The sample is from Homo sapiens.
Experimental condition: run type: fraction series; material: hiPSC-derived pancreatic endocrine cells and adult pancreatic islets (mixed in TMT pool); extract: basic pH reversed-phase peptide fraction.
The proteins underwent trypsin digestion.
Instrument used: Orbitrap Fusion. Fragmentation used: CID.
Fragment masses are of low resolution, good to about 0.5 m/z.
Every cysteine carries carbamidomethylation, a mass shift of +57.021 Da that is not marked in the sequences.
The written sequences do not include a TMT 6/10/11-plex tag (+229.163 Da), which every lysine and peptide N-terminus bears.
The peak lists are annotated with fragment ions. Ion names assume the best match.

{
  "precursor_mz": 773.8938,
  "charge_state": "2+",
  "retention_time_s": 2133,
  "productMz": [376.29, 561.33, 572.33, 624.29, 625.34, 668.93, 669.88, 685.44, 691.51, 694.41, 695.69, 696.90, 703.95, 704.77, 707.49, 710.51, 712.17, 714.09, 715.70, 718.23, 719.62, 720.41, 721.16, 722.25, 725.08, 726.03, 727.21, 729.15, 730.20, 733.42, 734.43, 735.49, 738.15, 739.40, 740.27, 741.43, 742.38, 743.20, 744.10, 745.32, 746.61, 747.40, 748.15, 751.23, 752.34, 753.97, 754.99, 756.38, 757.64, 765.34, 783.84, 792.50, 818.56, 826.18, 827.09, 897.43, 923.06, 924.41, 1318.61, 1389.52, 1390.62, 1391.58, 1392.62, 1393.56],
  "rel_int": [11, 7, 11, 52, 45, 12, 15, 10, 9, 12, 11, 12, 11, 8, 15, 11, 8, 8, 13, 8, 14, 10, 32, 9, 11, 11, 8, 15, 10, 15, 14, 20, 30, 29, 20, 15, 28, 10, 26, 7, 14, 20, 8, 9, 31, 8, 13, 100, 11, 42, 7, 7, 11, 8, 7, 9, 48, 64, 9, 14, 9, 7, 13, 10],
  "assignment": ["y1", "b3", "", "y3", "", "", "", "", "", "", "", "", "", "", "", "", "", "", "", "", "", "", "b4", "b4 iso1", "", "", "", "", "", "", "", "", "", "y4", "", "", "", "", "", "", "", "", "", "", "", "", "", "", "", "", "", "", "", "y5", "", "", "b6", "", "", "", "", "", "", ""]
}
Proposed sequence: TTECSN(+0.98)TFK (confidence 0.95)
Calculated mass: 1545.7751 Da | Error: -1.3 ppm | Protein: WD40 repeat-containing protein SMU1 (SMU1, Q2TAY7) | Organism: Homo sapiens | Order not shown by the fragments: T1-E3, T7-F8